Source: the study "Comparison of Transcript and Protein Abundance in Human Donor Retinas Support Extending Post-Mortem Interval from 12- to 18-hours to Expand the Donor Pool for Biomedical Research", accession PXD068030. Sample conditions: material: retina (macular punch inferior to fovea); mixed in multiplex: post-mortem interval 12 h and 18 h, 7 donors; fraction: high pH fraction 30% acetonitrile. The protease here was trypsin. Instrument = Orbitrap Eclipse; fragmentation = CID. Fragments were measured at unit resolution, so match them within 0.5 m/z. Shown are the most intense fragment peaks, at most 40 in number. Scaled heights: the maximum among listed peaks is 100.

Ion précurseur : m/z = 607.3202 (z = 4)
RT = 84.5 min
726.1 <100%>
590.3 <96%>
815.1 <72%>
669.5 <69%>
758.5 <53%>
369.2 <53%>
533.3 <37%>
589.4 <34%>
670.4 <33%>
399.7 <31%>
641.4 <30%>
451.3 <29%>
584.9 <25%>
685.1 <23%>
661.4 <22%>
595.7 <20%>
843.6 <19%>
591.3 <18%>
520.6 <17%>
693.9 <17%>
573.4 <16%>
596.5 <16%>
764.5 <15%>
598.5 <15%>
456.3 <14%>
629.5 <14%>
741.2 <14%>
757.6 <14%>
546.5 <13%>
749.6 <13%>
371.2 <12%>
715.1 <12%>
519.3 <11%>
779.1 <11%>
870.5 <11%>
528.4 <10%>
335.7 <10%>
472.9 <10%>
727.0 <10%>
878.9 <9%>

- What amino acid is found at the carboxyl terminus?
  The residue is arginine (R).

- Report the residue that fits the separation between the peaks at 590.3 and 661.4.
  The residue mass of alanine (A) is 71.0, which matches the gap of 71.1.

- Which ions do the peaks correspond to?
  533.3 y5, 335.7 y6^2, 741.2 y7, 371.2 y7^2, 870.5 y8, 573.4 y10^2, 693.9 y12^2, 758.5 y13^2, 815.1 y14^2, 589.4 y15^3, 590.3 b3, 661.4 b4, 399.7 b5^2, 456.3 b6^2, 584.9 b8^2, 641.4 b9^2, 715.1 b10^2, 779.1 b11^2, 843.6 b12^2, 878.9 b13^2, 591.3 b3 iso1

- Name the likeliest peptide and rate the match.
  [+304.2071]-GLDAHLEQIFQEAHGMVAR
Confidence: 99%

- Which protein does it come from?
  Spectrin beta chain, erythrocytic (SPTB, P11277), residues 688 to 706.

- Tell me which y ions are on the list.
  y5, y6, y7, y8, y10, y12, y13, y14 and y15.

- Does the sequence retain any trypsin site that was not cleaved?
  No missed cleavages.

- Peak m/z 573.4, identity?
  The identity of the m/z 573.4 peak is y10^2: the last 10 residues (FQEAHGMVAR), charge 2+.